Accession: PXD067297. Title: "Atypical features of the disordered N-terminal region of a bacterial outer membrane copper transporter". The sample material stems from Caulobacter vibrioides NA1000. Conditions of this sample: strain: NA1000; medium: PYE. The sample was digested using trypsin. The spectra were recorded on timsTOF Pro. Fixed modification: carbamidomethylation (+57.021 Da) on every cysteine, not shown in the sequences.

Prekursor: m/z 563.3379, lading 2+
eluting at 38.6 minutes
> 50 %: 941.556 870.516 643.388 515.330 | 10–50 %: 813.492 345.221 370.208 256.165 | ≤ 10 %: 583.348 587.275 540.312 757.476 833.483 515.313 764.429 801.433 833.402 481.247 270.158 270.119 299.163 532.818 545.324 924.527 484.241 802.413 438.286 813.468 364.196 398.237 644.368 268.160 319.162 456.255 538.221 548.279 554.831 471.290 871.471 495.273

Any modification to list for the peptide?
None.

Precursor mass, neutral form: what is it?
(m/z − 1.00728) × 2 = 1124.661 Da.

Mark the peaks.
941.556 -> y10, 870.516 -> y9, 643.388 -> y6, 515.330 -> y5, 813.492 -> y8, 345.221 -> y3, 370.208 -> b5, 256.165 -> b3, 764.429 -> b9-NH3, 924.527 -> y10-NH3, 554.831 -> precursor-NH3 2+

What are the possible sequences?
{"ALAGGLQGLGLR": "99%"}

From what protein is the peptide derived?
Feruloyl-CoA synthetase (CCNA_00395, A0A0H3C4G9), residues 84 to 95.